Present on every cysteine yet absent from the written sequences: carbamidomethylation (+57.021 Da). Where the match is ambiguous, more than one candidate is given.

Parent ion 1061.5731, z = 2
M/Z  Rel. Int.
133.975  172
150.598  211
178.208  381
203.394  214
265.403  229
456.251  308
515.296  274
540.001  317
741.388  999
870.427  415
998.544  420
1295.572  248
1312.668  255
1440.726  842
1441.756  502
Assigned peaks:
| m/z | ion |
|---|---|
| 515.30 | y5 |
| 741.39 | y7 |
| 870.43 | y8 |
| 998.54 | y9 |
| 1440.73 | y13 |
| 456.25 | b4 |
Call: IVQDLIEEALKEPEPAATR
Estimated confidence: 90%
Close rivals: none in contention
Calculated mass: 2121.1317 Da
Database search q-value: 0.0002
Taxon: Trichoplusia ni

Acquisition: The study covers Spodoptera frugiperda and Trichoplusia ni. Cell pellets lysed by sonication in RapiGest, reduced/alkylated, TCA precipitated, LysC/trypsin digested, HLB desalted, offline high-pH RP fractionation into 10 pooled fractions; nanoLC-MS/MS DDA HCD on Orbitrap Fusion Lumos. Sample details: strain: High Five; material: cells; extract: tryptic peptides, high pH reversed-phase prefractionated; method: MaxQuant Andromeda peak list, HCD FTMS. The protease used was trypsin. Note that fragments of known charge are reported as if singly charged.